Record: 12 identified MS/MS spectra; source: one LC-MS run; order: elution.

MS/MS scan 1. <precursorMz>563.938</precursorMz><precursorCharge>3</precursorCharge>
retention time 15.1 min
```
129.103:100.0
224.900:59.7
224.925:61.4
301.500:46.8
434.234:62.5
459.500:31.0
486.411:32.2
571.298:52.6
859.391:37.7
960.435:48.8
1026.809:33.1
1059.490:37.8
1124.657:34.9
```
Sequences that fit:
* KSENATVTQC(cam)HTGTR	0.90
Matched intensity: 38%
Labelled peaks: y4 434.234; y5 571.298; y7 859.391; y8 960.435; y9 1059.490

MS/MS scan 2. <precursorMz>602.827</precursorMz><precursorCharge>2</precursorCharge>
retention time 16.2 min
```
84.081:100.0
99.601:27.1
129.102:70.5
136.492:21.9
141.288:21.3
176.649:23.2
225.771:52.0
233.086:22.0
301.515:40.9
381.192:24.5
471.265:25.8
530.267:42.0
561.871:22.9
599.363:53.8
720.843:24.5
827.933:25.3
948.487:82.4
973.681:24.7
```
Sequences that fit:
* KQSFDKAPQR	0.90
Matched intensity: 43%
Labelled peaks: imm. K-NH3 84.081; y4 471.265; y9-NH3^2 530.267; y5 599.363; y8 948.487

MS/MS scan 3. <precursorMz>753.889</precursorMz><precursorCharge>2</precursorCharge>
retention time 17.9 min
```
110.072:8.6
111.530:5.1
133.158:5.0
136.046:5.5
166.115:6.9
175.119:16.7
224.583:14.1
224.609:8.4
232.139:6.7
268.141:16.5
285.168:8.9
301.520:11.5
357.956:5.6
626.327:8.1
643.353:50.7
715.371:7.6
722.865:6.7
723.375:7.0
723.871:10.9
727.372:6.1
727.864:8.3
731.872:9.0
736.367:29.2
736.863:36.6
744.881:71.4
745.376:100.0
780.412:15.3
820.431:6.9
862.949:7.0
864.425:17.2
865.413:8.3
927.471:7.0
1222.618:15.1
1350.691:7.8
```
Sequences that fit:
* QRGTHFHPGTGVGR	0.90
Matched intensity: 63%
Labelled peaks: imm. H 110.072; y1 175.119; y2 232.139; b2-NH3 268.141; b2 285.168; y7-NH3 626.327; y7 643.353; b6 727.372; precursor-H2O^2 744.881; precursor-NH3^2 745.376; y8 780.412; b7 864.425; y9 927.471; y12 1222.618

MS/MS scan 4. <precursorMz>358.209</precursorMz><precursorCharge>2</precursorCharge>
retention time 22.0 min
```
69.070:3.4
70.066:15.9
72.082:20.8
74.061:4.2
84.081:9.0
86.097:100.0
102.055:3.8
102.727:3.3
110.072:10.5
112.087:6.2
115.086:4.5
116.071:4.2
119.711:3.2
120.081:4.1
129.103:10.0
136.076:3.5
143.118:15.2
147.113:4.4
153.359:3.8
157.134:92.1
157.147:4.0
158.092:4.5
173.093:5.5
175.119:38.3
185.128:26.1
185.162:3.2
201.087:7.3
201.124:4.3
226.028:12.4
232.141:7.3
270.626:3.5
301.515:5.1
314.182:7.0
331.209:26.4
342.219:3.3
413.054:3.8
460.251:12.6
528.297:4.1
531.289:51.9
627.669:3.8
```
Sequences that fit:
* ALAEVGR	0.85
Matched intensity: 74%
Labelled peaks: imm. V 72.082; imm. L/I 86.097; imm. E 102.055; imm. R-NH3 112.087; a2 157.134; y1-NH3 158.092; internal AE-CO 173.093; y1 175.119; b2 185.128; internal AE 201.087; y2 232.141; y3-NH3 314.182; y3 331.209; y4 460.251; y5 531.289

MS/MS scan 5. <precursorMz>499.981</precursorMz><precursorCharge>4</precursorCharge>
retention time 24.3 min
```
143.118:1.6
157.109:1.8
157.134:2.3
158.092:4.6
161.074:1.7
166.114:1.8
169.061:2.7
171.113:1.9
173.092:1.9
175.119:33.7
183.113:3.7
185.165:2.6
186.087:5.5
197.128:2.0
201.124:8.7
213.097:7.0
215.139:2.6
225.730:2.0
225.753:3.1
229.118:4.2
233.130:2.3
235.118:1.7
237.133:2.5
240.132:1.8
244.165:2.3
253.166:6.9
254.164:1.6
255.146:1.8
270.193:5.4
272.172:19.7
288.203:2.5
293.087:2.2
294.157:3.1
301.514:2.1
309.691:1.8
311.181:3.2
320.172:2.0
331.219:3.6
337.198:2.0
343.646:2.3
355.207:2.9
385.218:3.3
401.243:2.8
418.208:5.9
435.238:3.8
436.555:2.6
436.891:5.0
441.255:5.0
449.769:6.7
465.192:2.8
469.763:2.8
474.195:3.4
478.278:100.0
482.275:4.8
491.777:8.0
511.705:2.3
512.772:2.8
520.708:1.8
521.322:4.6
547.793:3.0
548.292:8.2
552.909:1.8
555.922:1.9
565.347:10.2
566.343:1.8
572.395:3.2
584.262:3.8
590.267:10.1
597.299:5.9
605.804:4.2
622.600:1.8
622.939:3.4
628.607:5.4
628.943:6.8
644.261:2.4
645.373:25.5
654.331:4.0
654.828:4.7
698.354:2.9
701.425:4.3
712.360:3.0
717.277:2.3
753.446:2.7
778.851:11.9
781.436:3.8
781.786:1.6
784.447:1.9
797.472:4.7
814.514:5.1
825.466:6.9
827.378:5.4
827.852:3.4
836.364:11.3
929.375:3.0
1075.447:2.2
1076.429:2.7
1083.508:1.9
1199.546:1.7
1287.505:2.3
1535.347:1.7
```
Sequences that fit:
* IDIRPDTEQGADRDSDHG	0.90
Matched intensity: 11%
Labelled peaks: a2 201.124; y2 213.097; b2 229.118; y6^2 343.646; y9^2 465.192; y10-NH3^2 520.708; y16^3 590.267; y17^3 628.607; y17^3 13C 628.943; y12^2 644.261; y9 929.375; y12 1287.505

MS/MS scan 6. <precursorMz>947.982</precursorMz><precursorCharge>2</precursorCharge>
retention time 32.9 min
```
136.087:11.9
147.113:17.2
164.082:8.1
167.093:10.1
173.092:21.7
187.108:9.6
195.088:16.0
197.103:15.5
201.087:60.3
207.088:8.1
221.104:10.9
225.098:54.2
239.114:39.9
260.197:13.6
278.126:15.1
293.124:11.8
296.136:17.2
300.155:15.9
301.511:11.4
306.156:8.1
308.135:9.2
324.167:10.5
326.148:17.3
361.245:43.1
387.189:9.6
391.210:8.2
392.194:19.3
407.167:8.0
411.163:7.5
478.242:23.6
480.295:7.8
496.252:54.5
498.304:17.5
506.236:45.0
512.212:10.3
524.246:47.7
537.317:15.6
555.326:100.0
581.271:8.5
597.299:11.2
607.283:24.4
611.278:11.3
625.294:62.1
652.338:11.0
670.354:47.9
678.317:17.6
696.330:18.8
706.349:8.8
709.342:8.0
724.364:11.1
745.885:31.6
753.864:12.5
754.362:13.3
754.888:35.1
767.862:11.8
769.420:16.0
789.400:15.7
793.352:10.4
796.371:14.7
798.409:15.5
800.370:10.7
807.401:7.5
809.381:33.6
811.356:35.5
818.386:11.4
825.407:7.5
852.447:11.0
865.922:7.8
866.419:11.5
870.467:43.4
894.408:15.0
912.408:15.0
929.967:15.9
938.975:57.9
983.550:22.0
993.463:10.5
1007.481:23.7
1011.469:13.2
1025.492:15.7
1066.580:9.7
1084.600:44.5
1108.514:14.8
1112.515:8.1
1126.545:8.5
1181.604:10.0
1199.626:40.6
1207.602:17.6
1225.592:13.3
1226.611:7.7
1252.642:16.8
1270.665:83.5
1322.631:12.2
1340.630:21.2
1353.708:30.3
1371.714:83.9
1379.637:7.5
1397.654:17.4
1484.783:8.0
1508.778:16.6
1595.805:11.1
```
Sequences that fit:
* AEVSHTADTITVDGHTIK	0.99
Matched intensity: 84%
Labelled peaks: y1 147.113; internal GH-CO 167.093; a2 173.092; internal VS 187.108; internal GH 195.088; internal SH-CO 197.103; b2 201.087; internal SH-H2O 207.088; internal HT-H2O 221.104; internal SH 225.098; internal HT 239.114; y2 260.197; internal GHT-H2O 278.126; internal GHT 296.136; b3 300.155; internal VSH-H2O 306.156; internal SHT-H2O 308.135; internal VSH 324.167; internal SHT 326.148; y3 361.245; b4 387.189; internal DGHT 411.163; y4-H2O 480.295; a5 496.252; y4 498.304; b5-H2O 506.236; b5 524.246; y5-H2O 537.317; y5 555.326; a6 597.299; b6-H2O 607.283; b6 625.294; y6-H2O 652.338; y6 670.354; b7-H2O 678.317; b7 696.330; y14-H2O^2 745.885; y14^2 754.888; b15^2 767.862; y7 769.420; y15-H2O^2 789.400; b8-H2O 793.352; y15^2 798.409; b16-H2O^2 809.381; b8 811.356; b16^2 818.386; b17-H2O^2 865.922; b17-H2O^2 13C 866.419; y8 870.467; b9 912.408; precursor-H2O^2 938.975; y9 983.550; b10-H2O 1007.481; b10 1025.492; y10-H2O 1066.580; y10 1084.600; b11 1126.545; y11-H2O 1181.604; y11 1199.626; b12-H2O 1207.602; y12-H2O 1252.642; y12 1270.665; b13-H2O 1322.631; b13 1340.630; y13-H2O 1353.708; y13 1371.714; b14-H2O 1379.637; b14 1397.654; y14 1508.778; y15 1595.805

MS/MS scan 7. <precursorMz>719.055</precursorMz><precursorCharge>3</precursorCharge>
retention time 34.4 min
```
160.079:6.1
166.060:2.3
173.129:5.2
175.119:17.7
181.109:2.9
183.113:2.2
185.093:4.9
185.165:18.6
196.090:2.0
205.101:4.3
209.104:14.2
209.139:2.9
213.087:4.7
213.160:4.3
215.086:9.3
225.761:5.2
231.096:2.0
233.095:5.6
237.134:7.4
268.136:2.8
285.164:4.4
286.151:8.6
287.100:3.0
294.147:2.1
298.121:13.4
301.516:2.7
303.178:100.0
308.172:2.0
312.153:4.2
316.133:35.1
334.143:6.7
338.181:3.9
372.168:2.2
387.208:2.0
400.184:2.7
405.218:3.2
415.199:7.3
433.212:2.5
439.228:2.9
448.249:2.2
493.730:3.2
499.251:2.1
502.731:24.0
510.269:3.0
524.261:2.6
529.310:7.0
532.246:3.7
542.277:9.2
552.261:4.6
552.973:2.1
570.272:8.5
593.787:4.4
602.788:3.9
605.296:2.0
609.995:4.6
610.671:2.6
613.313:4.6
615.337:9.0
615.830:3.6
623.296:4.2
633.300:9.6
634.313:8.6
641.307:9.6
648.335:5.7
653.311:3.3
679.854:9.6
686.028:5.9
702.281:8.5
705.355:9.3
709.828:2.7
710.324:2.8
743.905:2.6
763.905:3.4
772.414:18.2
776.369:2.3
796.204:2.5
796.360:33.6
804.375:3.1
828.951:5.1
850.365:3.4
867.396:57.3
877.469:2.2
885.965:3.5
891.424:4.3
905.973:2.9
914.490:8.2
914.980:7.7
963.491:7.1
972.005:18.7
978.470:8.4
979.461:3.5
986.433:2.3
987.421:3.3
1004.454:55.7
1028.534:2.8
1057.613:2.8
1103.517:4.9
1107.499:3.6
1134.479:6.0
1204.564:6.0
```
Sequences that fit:
* VLDGNLGKEGDEATGVAVVRR	0.99
Matched intensity: 22%
Labelled peaks: y1 175.119; a2 185.165; b2 213.160; b5 499.251; y10^2 529.310; b12-H2O^2 605.296; y18^3 609.995; y12^2 615.337; b13-NH3^2 641.307; y19^3 648.335; y13^2 679.854; y20^3 686.028; y14^2 743.905; y15-NH3^2 763.905; y15^2 772.414; y16^2 828.951; y17-NH3^2 877.469; y17^2 885.965; y18-NH3^2 905.973; y18^2 914.490; y19-NH3^2 963.491; y19^2 972.005; y20^2 1028.534; y10 1057.613

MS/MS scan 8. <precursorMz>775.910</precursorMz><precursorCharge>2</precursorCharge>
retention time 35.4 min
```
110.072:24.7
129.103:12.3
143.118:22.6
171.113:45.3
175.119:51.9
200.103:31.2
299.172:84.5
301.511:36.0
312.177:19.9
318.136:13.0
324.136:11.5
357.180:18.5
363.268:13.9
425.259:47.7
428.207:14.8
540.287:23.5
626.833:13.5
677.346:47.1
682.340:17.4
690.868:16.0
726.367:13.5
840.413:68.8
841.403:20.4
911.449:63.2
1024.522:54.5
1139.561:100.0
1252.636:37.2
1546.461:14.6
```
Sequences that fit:
* VAQIDLAYHDIHR	0.99
Matched intensity: 82%
Labelled peaks: imm. H 110.072; a2 143.118; b2 171.113; y1 175.119; internal AQ 200.103; b3 299.172; y2 312.177; y3 425.259; y4 540.287; y10^2 626.833; y5 677.346; y11-NH3^2 682.340; y12^2 726.367; y6 840.413; y7 911.449; y8 1024.522; y9 1139.561; y10 1252.636

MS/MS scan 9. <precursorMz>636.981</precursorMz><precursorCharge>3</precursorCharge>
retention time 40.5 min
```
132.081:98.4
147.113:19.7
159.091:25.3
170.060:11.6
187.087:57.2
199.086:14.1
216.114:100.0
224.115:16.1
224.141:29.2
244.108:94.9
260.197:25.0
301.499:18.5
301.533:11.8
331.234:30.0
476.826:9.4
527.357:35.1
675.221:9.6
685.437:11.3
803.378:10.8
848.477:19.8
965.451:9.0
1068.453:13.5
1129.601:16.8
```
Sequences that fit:
* GWASNTYSGHYSAPVALK	0.90
Matched intensity: 50%
Labelled peaks: y1 147.113; imm. W 159.091; a2 216.114; b2 244.108; y2 260.197; y3 331.234; y5 527.357; y11 1129.601

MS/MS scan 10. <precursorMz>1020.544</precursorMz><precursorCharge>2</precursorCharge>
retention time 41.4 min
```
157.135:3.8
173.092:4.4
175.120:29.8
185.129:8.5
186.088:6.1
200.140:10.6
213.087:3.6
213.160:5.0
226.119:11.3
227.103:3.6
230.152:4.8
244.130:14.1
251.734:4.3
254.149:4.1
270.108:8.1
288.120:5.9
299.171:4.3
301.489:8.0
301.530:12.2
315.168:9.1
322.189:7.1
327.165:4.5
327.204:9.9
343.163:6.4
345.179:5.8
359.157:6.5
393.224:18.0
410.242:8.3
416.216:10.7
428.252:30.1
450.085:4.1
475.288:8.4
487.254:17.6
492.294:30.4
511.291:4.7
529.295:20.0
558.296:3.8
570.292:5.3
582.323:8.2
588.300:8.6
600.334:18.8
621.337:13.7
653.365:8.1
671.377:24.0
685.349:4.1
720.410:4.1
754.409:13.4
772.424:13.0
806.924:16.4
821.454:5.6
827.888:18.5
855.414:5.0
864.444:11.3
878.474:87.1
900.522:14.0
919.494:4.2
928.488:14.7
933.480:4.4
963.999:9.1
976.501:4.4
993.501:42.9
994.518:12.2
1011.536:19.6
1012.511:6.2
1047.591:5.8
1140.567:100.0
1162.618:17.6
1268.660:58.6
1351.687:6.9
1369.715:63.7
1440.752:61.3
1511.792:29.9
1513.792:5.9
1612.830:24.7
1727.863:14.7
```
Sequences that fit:
* LAKDTAATKFDGTVEVAFR	0.99
Matched intensity: 85%
Labelled peaks: a2 157.135; internal TA 173.092; y1 175.120; b2 185.129; internal AK 200.140; internal TK 230.152; internal KD 244.130; internal DTA-H2O 270.108; internal DTA 288.120; internal AKD 315.168; y2 322.189; internal KDT-H2O 327.165; internal KDT 345.179; internal DTAA 359.157; y3 393.224; b4-H2O 410.242; internal AKDT 416.216; b4 428.252; y4 492.294; b5-H2O 511.291; b5 529.295; b6-H2O 582.323; b6 600.334; y5 621.337; b7-H2O 653.365; b7 671.377; y12^2 685.349; y6 720.410; b8-H2O 754.409; b8 772.424; y15^2 806.924; y7 821.454; y16-H2O^2 855.414; y16^2 864.444; y8 878.474; b9 900.522; y17-H2O^2 919.494; y17^2 928.488; b18^2 933.480; y18^2 963.999; y9 993.501; precursor-H2O^2 1011.536; b10 1047.591; y10 1140.567; b11 1162.618; y11 1268.660; y12-H2O 1351.687; y12 1369.715; y13 1440.752; y14 1511.792; y15 1612.830; y16 1727.863

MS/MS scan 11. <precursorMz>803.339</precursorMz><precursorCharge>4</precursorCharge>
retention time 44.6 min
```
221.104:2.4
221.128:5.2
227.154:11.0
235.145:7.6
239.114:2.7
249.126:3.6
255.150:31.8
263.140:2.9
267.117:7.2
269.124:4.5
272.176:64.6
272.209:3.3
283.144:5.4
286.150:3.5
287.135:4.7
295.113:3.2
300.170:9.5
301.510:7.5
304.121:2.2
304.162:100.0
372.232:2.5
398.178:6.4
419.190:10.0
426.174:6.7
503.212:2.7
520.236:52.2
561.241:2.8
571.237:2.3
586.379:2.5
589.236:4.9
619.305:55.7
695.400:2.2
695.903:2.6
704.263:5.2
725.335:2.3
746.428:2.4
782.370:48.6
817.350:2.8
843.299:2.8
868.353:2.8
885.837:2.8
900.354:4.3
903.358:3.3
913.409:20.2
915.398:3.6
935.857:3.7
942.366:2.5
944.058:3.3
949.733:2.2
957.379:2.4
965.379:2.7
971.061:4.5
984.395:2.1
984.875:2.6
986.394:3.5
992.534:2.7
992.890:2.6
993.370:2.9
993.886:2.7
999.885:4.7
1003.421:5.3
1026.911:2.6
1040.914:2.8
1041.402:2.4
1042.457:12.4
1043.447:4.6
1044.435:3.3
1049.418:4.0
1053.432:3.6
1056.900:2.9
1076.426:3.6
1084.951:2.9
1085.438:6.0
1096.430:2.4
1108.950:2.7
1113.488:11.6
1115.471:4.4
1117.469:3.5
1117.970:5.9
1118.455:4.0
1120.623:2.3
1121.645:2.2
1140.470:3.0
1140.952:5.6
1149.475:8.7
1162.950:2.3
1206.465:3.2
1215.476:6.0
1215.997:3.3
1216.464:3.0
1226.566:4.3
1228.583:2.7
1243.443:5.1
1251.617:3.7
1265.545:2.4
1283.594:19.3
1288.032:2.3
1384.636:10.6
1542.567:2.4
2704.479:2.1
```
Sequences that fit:
* WISSNHYDC(cam)SYEM(ox)HTGLAEMYVTDER	0.99
Matched intensity: 67%
Labelled peaks: internal HT-H2O 221.104; internal YV-CO 235.145; internal HT 239.114; internal YV 263.140; internal MY-CO 267.117; a2 272.176; y2-H2O 286.150; y2-NH3 287.135; internal MY 295.113; b2 300.170; y2 304.162; y3 419.190; internal SSNH 426.174; y4-NH3 503.212; y4 520.236; y5 619.305; b6 725.335; y6 782.370; y7 913.409; y24^3 971.061; b8-NH3 986.394; b16^2 992.890; b8 1003.421; b17-NH3^2 1040.914; y8 1042.457; b17^2 1049.418; b18-NH3^2 1076.426; b18^2 1084.951; y9 1113.488; b19-H2O^2 1140.470; b19-NH3^2 1140.952; b19^2 1149.475; b20-NH3^2 1206.465; y10 1226.566; y11 1283.594; y12 1384.636; b12 1542.567

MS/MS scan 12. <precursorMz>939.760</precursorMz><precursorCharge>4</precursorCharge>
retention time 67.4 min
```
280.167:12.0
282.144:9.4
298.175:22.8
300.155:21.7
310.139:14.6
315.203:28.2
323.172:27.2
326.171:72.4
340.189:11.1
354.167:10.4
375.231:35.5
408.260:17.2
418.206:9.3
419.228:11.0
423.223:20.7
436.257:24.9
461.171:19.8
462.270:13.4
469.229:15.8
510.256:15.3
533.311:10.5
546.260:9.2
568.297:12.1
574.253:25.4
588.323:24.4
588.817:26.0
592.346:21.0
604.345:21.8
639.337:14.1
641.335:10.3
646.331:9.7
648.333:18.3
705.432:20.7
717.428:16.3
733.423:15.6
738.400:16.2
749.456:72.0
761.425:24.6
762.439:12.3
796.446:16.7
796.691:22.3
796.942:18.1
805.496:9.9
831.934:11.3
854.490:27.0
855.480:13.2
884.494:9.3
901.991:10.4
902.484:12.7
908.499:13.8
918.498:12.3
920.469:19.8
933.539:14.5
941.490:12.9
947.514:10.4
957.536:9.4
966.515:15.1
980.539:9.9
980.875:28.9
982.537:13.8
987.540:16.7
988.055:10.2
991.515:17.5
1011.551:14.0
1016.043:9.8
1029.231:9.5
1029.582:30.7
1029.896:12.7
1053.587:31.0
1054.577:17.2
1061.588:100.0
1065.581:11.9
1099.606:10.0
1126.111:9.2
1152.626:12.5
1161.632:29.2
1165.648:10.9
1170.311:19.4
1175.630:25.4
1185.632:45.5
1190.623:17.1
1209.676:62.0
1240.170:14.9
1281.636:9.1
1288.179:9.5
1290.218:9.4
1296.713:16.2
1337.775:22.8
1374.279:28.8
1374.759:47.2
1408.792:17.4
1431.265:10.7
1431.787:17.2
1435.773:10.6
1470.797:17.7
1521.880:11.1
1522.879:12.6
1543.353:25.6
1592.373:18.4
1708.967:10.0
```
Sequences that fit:
* TM(ox)PDLPPQIGVLVELDKADADLAKGVAQHIAAFAPK	0.98
Matched intensity: 42%
Labelled peaks: b3-CH4SO 282.144; y3-NH3 298.175; internal ADL 300.155; y3 315.203; internal PPQ 323.172; internal PDL 326.171; y8-NH3^2 419.228; internal PDLP 423.223; internal LPPQ 436.257; b4 461.171; y4 462.270; b5-CH4SO 510.256; y5 533.311; a5 546.260; b5 574.253; internal PPQIGV 592.346; y6 604.345; internal PDLPPQ 648.333; y7 717.428; y8 854.490; y19^2 947.514; y9 982.537; y20^2 1011.551; b19-H2O^2 1016.043; y30^3 1029.231; y10 1053.587; y31^3 1061.588; y12 1209.676; y13 1337.775; y27^2 1374.279; y14 1408.792; y15 1521.880; y15 13C 1522.879; y30^2 1543.353

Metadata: Derived from Streptomyces peucetius subsp. caesius. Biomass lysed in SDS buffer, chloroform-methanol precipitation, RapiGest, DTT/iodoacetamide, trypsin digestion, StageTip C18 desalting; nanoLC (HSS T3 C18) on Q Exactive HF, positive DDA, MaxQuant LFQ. For digestion, trypsin was used. Fragmentation: HCD; instrument: Q Exactive HF.